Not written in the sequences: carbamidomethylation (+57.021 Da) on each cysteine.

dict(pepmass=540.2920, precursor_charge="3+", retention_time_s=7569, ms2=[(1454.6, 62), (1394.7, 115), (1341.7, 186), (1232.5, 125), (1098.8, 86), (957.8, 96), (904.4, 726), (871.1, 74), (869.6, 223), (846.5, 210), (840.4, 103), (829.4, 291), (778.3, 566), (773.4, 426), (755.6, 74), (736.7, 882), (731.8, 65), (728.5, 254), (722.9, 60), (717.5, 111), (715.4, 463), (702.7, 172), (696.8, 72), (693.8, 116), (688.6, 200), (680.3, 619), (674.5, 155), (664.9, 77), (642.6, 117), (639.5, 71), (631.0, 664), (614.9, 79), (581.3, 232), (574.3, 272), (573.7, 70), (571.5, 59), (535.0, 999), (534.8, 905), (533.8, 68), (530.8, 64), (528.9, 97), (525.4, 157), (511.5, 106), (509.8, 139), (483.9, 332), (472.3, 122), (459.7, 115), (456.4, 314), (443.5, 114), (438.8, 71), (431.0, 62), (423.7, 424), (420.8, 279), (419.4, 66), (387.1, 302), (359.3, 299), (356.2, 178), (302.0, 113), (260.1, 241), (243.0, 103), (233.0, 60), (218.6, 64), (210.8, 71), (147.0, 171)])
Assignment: DKIVDMAMNEIVLK
Estimated confidence: 0.99
Mods: none | Chemical formula: C70H123N17O22S2 | Error: +4.4 ppm | Matched intensity: 48% | Backbone bonds with an ion: 11 of 13 | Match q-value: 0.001 | From protein: Beta-ketoacyl-ACP reductase (dnm_055550, A0A975BQT5) | Precursor neutral mass: 1617.854 Da
Peak assignments: 147.0 -> y1 | 260.1 -> y2 | 359.3 -> y3 | 387.1 -> b7++ | 423.7 -> y7++ | 456.4 -> b4 | 459.7 -> y8++ | 472.3 -> y4 | 509.8 -> b9++ | 571.5 -> b5 | 574.3 -> b10++ | 631.0 -> b11++ | 680.3 -> b12++ | 688.6 -> y12++ | 715.4 -> y6 | 736.7 -> b13++ | 773.4 -> b7 | 846.5 -> y7 | 904.4 -> b8 | 1341.7 -> b12-H2O

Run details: In terms of species, the sample is from Desulfonema magnum str. Montpellier. Sample details: material: cells; medium: succinate; extract: whole-cell lysate, in-solution tryptic digest (shotgun). The sample was digested using trypsin. Instrument of acquisition: Bruker Daltonics amaZon series. Fragments were measured at unit resolution, so match them within 0.5 m/z.